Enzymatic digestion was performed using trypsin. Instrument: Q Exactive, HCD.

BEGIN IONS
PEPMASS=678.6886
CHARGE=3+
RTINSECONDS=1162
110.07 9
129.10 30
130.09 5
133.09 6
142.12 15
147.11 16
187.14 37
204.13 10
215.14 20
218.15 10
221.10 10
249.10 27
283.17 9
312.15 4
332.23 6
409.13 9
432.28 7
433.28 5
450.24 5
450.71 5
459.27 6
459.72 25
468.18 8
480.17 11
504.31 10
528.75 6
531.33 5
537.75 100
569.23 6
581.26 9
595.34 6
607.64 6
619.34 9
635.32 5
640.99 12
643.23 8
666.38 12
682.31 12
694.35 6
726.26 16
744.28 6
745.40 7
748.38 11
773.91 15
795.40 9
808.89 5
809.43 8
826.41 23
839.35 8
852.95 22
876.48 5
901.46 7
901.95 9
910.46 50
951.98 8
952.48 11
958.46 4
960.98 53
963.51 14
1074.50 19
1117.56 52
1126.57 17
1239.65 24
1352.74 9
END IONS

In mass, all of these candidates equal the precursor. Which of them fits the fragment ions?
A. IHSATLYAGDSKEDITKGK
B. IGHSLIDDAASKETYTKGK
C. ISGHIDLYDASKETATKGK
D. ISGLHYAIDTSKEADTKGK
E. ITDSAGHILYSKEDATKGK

E fits best.

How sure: 0.99
Fragment annotation:
110.07  imm(H)
129.10  y1-H2O+
130.09  y1-NH3+
147.11  y1+
187.14  a2+
204.13  y2+
215.14  b2+
312.15  b3-H2O+
332.23  y3+
433.28  y4+
504.31  y5+
619.34  y6+
635.32  b12-NH3++
640.99  y18+++
682.31  b7+
745.40  y13++
748.38  y7+
773.91  y14++
795.40  b8+
809.43  y15++
852.95  y16++
876.48  y8+
901.46  y17-H2O++
901.95  y17-NH3++
910.46  y17++
951.98  y18-H2O++
952.48  y18-NH3++
960.98  y18++
963.51  y9+
1126.57  y10+
1239.65  y11+
1352.74  y12+